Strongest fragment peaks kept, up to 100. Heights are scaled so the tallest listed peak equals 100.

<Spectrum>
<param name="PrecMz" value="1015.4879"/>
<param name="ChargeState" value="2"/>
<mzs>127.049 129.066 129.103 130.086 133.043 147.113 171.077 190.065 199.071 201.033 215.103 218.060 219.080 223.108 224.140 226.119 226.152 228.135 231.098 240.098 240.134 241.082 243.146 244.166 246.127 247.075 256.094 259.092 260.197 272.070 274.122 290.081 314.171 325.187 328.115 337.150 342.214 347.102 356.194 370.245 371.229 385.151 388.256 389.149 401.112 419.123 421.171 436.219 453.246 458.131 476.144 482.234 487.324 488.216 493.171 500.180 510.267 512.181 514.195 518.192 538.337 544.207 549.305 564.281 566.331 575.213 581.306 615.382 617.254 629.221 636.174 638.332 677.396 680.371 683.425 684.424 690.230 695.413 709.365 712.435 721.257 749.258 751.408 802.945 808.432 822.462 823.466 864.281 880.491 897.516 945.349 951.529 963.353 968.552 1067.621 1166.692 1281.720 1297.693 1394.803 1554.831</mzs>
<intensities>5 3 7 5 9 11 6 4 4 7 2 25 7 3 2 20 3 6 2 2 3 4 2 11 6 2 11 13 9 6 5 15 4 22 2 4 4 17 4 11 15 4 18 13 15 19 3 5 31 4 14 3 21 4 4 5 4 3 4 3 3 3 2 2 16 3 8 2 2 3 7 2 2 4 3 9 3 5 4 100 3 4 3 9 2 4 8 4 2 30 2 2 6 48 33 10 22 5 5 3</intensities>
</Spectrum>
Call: GC[Carbamidomethyl]EEC[Carbamidomethyl]IDVVAGQPQVQIK
Reliability: almost certain, 99%
Other contenders: -
PTMs: carbamidomethylation on C2 and carbamidomethylation on C5
Error: +0.2 ppm
Cleavages seen: 15 of 17
Precursor neutral mass: 2028.961 Da
Peak annotations:
  129.066 int AG
  129.103 y1-H2O
  130.086 y1-NH3
  133.043 Imm-C(cam)
  147.113 y1
  190.065 a2
  215.103 int DV
  218.060 b2
  226.119 int QP
  228.135 int QV
  231.098 int EE-CO
  241.082 int EE-H2O
  246.127 int C[Carbamidomethyl]I-CO
  259.092 int EE
  260.197 y2
  272.070 int C[Carbamidomethyl]E-H2O
  274.122 int C[Carbamidomethyl]I
  290.081 int C[Carbamidomethyl]E
  314.171 int DVV
  325.187 int PQV
  347.102 b3
  356.194 int QVQ
  370.245 y3-H2O
  371.229 y3-NH3
  388.256 y3
  389.149 int C[Carbamidomethyl]ID
  401.112 int C[Carbamidomethyl]EE-H2O
  419.123 int C[Carbamidomethyl]EE
  453.246 int QPQV
  458.131 b4-H2O
  476.144 b4
  487.324 y4
  488.216 int C[Carbamidomethyl]IDV
  518.192 int EC[Carbamidomethyl]ID
  566.331 int PQVQI
  615.382 y5
  636.174 b5
  695.413 y6-NH3
  712.435 y6
  749.258 b6
  823.466 y7-NH3
  864.281 b7
  880.491 y8-NH3
  897.516 y8
  945.349 b8-H2O
  951.529 y9-NH3
  963.353 b8
  968.552 y9
  1067.621 y10
  1166.692 y11
  1281.720 y12
  1394.803 y13
  1554.831 y14

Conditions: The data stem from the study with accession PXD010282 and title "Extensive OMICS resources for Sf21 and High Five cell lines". The study covers Spodoptera frugiperda and Trichoplusia ni. Experimental condition: strain: Sf21; material: cells; extract: tryptic peptides, high pH reversed-phase prefractionated; method: MaxQuant Andromeda peak list, HCD FTMS. The proteins underwent trypsin digestion. These are deconvoluted peaks, so an ion of higher charge, the precursor included, can appear at its 1+ m/z.